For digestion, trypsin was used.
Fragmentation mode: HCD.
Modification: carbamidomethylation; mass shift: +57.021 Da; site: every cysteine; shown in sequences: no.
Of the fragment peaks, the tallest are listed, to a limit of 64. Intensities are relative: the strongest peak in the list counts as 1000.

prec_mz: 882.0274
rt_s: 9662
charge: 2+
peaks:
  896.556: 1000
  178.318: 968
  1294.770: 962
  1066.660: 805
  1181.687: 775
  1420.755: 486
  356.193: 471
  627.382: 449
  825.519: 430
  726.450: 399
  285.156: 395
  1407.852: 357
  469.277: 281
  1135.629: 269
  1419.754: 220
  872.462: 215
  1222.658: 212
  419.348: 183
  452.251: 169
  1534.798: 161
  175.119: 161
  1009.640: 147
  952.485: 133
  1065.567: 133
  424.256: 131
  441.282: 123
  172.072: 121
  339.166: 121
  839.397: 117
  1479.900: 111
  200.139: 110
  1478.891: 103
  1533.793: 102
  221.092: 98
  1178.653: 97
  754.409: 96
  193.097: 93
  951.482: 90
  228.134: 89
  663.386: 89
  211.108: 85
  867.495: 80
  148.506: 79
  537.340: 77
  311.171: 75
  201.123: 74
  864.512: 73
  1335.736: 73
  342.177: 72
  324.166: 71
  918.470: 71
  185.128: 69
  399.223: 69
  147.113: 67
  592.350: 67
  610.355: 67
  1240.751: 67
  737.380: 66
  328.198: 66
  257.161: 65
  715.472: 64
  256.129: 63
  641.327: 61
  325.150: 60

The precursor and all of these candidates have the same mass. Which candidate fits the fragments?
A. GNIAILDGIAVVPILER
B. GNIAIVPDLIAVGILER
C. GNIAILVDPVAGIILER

GNIAILDGIAVVPILER, labeled A. Tally of matched b and y ions: 17 for A, 8 for B and 9 for C.

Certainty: 99%
Fragment assignments:
172.07 b2
175.12 y1
185.13 int IA
200.14 int NI-CO
228.13 int NI
257.16 a3
285.16 b3
328.20 a4
339.17 b4-NH3
356.19 b4
399.22 int ILDG
441.28 a5
452.25 b5-NH3
469.28 b5
610.36 y5-NH3
627.38 y5
726.45 y6
737.38 b8-NH3
754.41 b8
825.52 y7
867.50 b9
896.56 y8
1009.64 y9
1066.66 y10
1181.69 y11
1294.77 y12
1407.85 y13
1478.89 y14
1479.90 y14+i